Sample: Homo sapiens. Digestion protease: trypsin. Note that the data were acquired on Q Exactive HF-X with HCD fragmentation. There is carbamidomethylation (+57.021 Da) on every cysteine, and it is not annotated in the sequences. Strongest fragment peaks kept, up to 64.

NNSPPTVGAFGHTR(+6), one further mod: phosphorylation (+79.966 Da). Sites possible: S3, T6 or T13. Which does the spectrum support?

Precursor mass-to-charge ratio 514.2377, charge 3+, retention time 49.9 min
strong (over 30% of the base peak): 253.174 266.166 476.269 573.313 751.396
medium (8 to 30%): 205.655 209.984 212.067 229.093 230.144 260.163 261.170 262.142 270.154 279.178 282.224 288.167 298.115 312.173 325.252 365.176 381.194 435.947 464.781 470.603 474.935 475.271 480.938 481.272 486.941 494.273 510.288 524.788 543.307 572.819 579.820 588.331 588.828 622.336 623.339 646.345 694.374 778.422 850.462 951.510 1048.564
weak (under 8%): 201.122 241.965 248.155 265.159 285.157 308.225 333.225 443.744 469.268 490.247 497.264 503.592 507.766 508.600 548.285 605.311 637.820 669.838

The peptide is NNS(ph)PPTVGAFGHTR(+6); the site is S3. y(10)²⁺ at 524.788, y(11)²⁺ at 573.313 and y(10) at 1048.564 can be explained by S3 but not by T6. Ion evidence (y(4) at 476.269, y(11)²⁺ at 573.313 and y(7) at 751.396) fits S3, not T13.

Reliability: 0.99
Peak labels: 201.12 y(3)-H2O²⁺, 212.07 b(2)-NH3, 229.09 b(2), 265.16 y(2)-NH3, 298.12 b(3)-H3PO4, 312.17 y(5)²⁺, 476.27 y(4), 524.79 y(10)²⁺, 573.31 y(11)²⁺, 623.34 y(5), 694.37 y(6), 751.40 y(7), 850.46 y(8), 951.51 y(9), 1048.56 y(10)